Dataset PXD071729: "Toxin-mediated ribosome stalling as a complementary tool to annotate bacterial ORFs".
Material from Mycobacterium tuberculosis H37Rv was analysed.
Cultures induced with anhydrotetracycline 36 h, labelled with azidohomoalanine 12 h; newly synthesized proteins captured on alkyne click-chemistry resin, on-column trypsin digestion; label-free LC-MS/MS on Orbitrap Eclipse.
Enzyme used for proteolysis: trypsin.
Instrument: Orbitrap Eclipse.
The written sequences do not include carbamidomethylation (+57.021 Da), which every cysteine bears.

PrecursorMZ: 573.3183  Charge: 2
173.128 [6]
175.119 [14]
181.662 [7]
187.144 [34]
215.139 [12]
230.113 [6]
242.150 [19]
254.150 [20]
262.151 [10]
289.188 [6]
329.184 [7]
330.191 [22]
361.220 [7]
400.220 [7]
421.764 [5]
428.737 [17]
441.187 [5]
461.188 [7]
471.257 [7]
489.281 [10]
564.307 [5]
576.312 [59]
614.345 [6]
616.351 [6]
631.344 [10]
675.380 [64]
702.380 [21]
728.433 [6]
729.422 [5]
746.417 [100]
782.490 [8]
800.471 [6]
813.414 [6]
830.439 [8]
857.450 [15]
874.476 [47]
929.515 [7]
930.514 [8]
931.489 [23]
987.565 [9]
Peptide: ASLQAVSQVSR
Est. probability: 99%
PTMs: none | Theoretical neutral mass: 1144.6200 Da | Explained intensity: 64% | Bonds covered: 9 of 10 | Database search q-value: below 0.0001 | Protein: Sulfur carrier protein FdhD (fdhD, P9WNF1) | Position in protein: 124-134 | Taxon: Mycobacterium tuberculosis | Measured neutral mass: 1144.622 Da | Order not fixed by the main ion series: A1-S2
Peak labels:
173.128 [6] ?
175.119 [14] y1
181.662 [7] ?
187.144 [34] ?
215.139 [12] ?
230.113 [6] ?
242.150 [19] int LQ
254.150 [20] b3-H2O
262.151 [10] y2
289.188 [6] ?
329.184 [7] y6-H2O²⁺
330.191 [22] ?
361.220 [7] y3
400.220 [7] b4
421.764 [5] ?
428.737 [17] y8-H2O²⁺
441.187 [5] ?
461.188 [7] ?
471.257 [7] b5
489.281 [10] y4
564.307 [5] ?
576.312 [59] y5
614.345 [6] ?
616.351 [6] ?
631.344 [10] ?
675.380 [64] y6
702.380 [21] ?
728.433 [6] ?
729.422 [5] ?
746.417 [100] y7
782.490 [8] ?
800.471 [6] ?
813.414 [6] ?
830.439 [8] ?
857.450 [15] y8-NH3
874.476 [47] y8
929.515 [7] ?
930.514 [8] ?
931.489 [23] ?
987.565 [9] y9
Likely interfering peptide: TLTQAALNADK [z=2] - b2 215.139, y6 631.344, y7 702.380, y8 830.439, y9 931.489